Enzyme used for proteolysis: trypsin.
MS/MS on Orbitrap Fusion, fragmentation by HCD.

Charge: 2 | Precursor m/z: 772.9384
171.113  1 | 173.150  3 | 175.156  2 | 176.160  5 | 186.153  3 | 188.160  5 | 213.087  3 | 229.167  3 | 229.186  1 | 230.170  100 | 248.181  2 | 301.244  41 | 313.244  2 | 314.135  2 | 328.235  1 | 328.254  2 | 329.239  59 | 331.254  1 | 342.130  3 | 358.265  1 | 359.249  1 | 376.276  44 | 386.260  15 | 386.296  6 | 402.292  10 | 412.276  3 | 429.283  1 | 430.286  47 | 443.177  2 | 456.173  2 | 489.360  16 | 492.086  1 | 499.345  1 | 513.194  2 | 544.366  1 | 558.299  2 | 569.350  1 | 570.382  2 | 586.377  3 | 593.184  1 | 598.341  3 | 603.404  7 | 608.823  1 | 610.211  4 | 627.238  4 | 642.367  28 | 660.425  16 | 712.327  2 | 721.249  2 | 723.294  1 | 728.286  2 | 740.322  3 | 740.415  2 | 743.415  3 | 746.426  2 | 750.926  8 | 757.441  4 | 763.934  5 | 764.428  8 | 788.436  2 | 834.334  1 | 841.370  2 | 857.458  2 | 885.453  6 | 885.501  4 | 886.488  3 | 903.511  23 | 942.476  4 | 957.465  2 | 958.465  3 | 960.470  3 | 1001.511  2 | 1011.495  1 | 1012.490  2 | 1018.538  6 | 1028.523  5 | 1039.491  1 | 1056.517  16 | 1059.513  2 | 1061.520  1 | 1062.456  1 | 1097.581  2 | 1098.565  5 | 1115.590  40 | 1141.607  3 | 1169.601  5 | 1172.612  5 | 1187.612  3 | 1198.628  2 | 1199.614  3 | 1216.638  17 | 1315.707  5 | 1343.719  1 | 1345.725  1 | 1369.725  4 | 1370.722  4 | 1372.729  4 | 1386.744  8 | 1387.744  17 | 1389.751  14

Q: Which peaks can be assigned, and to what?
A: 213.087 (internal PD), 230.170 (intact tag), 301.244 (a1), 314.135 (internal TPD), 329.239 (b1), 342.130 (internal PDE), 358.265 (y1-H2O), 359.249 (y1-NH3), 376.276 (y1), 402.292 (a2), 412.276 (b2-H2O), 430.286 (b2), 443.177 (internal TPDE), 456.173 (internal PDEN), 489.360 (y2), 499.345 (a3), 513.194 (internal PDENG), 558.299 (y8++), 586.377 (y3-NH3), 603.404 (y3), 608.823 (y9++), 627.238 (internal PDENGN), 642.367 (b4), 660.425 (y4), 757.441 (y5-NH3), 763.934 (parent-H2O++), 764.428 (parent-NH3++), 857.458 (a6), 885.453 (b6), 885.501 (y6-H2O), 886.488 (y6-NH3), 903.511 (y6), 942.476 (b7), 1001.511 (y7-NH3), 1018.538 (y7), 1028.523 (a8), 1039.491 (b8-NH3), 1056.517 (b8), 1097.581 (y8-H2O), 1098.565 (y8-NH3), 1115.590 (y8), 1141.607 (a9), 1169.601 (b9), 1198.628 (y9-H2O), 1199.614 (y9-NH3), 1216.638 (y9)

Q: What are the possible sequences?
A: [TMT6plex]-VTPDENGNIK[TMT6plex] [99%]